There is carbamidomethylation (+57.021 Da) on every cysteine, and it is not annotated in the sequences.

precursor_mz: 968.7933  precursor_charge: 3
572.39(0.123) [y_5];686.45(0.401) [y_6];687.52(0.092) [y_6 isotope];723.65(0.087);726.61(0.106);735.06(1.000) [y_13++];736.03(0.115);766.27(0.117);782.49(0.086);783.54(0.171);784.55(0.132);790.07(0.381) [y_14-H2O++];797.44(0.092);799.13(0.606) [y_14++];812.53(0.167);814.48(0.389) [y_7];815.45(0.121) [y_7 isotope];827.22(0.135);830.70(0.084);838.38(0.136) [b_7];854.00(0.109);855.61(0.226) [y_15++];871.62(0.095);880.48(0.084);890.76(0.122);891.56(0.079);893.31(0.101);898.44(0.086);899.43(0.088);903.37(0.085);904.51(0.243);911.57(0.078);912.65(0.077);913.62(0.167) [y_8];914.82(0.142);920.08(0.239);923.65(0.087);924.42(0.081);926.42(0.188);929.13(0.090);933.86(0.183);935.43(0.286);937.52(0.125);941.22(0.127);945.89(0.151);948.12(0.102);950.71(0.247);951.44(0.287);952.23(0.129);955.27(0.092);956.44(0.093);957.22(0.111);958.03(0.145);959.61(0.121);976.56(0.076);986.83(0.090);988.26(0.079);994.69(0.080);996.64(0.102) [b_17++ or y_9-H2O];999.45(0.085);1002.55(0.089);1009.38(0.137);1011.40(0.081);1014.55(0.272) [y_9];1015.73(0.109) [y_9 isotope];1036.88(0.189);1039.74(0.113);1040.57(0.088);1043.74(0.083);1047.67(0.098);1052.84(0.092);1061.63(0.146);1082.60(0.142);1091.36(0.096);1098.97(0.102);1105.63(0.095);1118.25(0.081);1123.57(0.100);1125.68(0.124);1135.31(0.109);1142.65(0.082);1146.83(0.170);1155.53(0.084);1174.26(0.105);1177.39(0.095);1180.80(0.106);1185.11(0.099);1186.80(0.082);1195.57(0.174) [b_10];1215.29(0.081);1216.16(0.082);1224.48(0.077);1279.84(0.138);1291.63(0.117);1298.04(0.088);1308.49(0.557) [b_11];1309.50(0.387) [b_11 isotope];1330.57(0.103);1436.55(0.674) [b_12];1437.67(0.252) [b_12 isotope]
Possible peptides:
1. TAEEDYEEDIIQPDEITVQNPLSQK (0.90)
Modified residues: none | Monoisotopic mass: 2903.3560 Da | Intensity explained: 40% | Bond coverage: 9 of 24 | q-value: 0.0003 | Observed mass: 2903.358 Da

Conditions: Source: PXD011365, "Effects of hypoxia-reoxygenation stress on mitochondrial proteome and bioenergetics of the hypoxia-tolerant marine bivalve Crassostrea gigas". Species sampled: Magallana gigas. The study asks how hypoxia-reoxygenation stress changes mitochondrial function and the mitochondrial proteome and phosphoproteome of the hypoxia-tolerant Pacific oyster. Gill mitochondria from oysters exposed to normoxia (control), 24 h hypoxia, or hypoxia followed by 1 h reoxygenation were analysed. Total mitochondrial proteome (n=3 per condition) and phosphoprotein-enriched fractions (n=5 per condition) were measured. Sample details: material: gill mitochondria; extract: phosphoprotein-enriched mitochondrial proteins. Digestion protease: trypsin. MS2 resolution: low (0.5 m/z tolerance).